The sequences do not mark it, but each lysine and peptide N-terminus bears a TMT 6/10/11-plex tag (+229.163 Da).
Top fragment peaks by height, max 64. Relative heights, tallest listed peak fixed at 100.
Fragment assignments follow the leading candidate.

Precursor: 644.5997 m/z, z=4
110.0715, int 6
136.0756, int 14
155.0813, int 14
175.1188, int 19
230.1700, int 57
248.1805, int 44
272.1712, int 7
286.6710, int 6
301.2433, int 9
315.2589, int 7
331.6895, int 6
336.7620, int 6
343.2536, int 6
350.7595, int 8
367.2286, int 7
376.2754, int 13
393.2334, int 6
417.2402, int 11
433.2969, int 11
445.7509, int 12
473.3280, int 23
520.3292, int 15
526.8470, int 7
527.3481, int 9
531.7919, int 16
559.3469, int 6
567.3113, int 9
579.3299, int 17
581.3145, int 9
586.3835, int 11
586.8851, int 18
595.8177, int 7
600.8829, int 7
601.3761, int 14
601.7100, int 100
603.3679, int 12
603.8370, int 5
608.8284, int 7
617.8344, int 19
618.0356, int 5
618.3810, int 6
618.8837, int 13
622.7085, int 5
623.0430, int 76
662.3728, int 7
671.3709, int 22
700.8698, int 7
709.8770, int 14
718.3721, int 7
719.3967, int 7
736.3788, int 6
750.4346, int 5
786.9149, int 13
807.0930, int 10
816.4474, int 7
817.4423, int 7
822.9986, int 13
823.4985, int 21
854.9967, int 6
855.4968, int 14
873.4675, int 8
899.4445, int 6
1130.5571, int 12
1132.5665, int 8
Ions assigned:
| m/z | ion |
|---|---|
| 175.1188 | y1 +R |
| 272.1712 | y2 +P |
| 417.2402 | y8 2+ |
| 445.7509 | y9 2+ +G |
| 579.3299 | y12 2+ +PGL |
| 671.3709 | y14 2+ +PS |
| 581.3145 | y18 3+ |
| 286.6710 | b3 2+ +ADR |
| 531.7919 | b7 2+ |
| 567.3113 | b8 2+ +A |
| 617.8344 | b9 2+ +T |
| 709.8770 | b11 2+ +PS |
| 786.9149 | b13 2+ +PG |
| 662.3728 | y6-NH3 |
| 331.6895 | y6-NH3 2+ |
| 719.3967 | y7-NH3 |
| 873.4675 | y9-NH3 |
| 718.3721 | b4-NH3 |
| 817.4423 | b5-NH3 |
| 608.8284 | b9-H2O 2+ |
| 700.8698 | b11-H2O 2+ |
| 136.0756 | Y immonium |
| 230.1700 | tag ion |
First choice: ADRYVVEATPSPGLGPGPGPRPR
Estimated confidence: secure, 99%
Modifications: only the fixed ones
Matched intensity: 34%
Cleavages seen: 11 of 22
Organism: Equus caballus
Observed mass: 2574.370 Da
Order not fixed by the main ion series: A1-R3, Y4-V5, V6-E7, P10-S11, P12-G13, P16-R21

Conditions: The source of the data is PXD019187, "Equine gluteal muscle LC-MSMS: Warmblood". The specimen is from Equus caballus. Conditions of this sample: strain: Warmblood; material: gluteus medius muscle; mixed groups: myofibrillar myopathy and control horses in one TMT10 set; extract: RIPA buffer protein extract, tryptic peptides. Digestion protease: trypsin. Instrument used: Q Exactive HF.